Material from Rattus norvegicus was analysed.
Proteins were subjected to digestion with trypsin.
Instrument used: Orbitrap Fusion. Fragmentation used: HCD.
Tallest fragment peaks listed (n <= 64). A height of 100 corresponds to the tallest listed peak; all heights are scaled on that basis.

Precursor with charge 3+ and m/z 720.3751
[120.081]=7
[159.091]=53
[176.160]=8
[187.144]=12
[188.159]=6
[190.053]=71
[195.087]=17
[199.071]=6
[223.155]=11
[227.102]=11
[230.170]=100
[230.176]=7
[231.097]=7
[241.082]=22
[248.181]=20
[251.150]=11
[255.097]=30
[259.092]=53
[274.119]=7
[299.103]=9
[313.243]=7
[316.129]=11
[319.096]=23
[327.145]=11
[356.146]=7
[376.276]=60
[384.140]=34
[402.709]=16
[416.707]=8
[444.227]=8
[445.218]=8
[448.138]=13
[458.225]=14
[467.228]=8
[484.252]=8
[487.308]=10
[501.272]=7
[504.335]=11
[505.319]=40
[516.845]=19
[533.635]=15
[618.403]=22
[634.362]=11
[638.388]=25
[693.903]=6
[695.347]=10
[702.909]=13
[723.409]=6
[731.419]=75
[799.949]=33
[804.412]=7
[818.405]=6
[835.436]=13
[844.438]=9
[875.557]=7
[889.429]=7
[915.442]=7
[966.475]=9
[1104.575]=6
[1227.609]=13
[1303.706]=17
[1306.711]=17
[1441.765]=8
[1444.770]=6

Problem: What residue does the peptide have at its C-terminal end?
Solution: K = lysine.

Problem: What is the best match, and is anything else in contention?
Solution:
* [Acetyl]-M[Oxidation]EELHGENEGK[TMT6plex]LEK[TMT6plex] (prob. 99%)

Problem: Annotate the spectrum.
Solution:
  190.053 b1+
  230.170 whole tag
  255.097 b2-CH4SO+
  319.096 b2+
  376.276 y1+
  384.140 b3-CH4SO+
  448.138 b3+
  487.308 y2-H2O+
  505.319 y2+
  516.845 y5++
  618.403 y3+
  638.388 y7++
  693.903 y8-H2O++
  702.909 y8++
  731.419 y9++
  799.949 y10++

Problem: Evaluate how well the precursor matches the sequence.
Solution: The computed m/z is 720.3733; the error is therefore +2.4 ppm.

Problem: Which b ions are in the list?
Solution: b1, b2 and b3.

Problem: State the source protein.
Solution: Transcription elongation factor A like 3 (Tceal6, M0RBL8), residues 1 to 14; the same sequence is also encoded elsewhere (other genes: 1).

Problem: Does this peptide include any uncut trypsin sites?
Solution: 1 missed, following K11.